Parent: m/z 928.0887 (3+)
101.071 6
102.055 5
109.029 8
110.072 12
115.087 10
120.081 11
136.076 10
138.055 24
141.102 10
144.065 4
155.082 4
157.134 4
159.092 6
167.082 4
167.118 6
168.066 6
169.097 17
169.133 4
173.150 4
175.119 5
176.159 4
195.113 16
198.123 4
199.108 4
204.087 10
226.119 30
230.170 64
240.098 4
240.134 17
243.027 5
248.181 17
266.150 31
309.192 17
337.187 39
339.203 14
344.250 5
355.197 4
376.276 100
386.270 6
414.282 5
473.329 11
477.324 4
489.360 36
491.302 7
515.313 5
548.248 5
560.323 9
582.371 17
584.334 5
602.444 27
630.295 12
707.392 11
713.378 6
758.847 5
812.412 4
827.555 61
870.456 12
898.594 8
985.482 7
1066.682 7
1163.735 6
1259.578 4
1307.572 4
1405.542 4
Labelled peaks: imm(Q) (101.071) | imm(E) (102.055) | tag ion (230.170) | int. PAA (240.134) | int. PPA (266.150) | int. PPAA (337.187) | int. PQL (339.203) | y(1) (376.276) | b(1) (386.270) | y(5)^2 (414.282) | y(2) (489.360) | b(2) (515.313) | y(9)^2 (582.371) | b(3)-H3PO4 (584.334) | y(3) (602.444) | b(4)-H3PO4 (713.378) | y(5) (827.555) | y(6) (898.594) | y(8) (1066.682) | y(9) (1163.735)
Candidates:
  [TMT6plex]-RES[Phospho]ESES[Phospho]DET[Phospho]PPAAPQLIK[TMT6plex]	30%
  [TMT6plex]-RES[Phospho]ES[Phospho]ESDET[Phospho]PPAAPQLIK[TMT6plex]	25%
  [TMT6plex]-RES[Phospho]ES[Phospho]ES[Phospho]DETPPAAPQLIK[TMT6plex]	20%
  [TMT6plex]-RESES[Phospho]ES[Phospho]DET[Phospho]PPAAPQLIK[TMT6plex]	15%
The peaks do not settle the modification site.
Source protein: H/ACA ribonucleoprotein complex subunit DKC1 (DKC1, O60832); Protein positions: 449-467; Taxon: Homo sapiens; Measured neutral mass: 2781.244 Da

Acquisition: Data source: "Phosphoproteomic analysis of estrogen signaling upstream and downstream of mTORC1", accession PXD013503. Material from Homo sapiens was analysed. Sample details: strain: MCF-7; material: cells; mixed conditions: estrogen; estrogen plus rapamycin. Acquisition instrument: Q Exactive.